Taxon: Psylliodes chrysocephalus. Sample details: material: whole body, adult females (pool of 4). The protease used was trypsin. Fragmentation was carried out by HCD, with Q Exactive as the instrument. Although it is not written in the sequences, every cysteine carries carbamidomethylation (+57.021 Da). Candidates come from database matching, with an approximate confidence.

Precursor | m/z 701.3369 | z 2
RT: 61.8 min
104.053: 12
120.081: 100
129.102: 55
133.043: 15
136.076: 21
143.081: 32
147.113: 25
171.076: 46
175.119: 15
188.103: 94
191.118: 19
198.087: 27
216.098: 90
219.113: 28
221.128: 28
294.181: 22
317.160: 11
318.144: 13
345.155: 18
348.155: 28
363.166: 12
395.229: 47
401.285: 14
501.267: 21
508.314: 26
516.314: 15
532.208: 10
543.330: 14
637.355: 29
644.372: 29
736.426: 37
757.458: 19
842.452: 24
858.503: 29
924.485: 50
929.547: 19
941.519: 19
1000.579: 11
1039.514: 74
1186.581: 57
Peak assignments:
ion	m/z
y1	147.113
y2	294.181
y3	395.229
y4	508.314
y5	637.355
y6	736.426
y8	924.485
y9	1039.514
y10	1186.581
b2	216.098
b3	363.166
y1-H2O	129.102
b2-H2O	198.087
b3-H2O	345.155
a2	188.103
immonium M	104.053
immonium F	120.081
Potential peptides:
1. NTFDGMVEITFK, probability 0.99
Modified residues: none
Molecular formula: C63H96N14O20S
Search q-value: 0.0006
Neutral mass: 1400.659 Da
Order taken from the database: N1-T2, G5-M6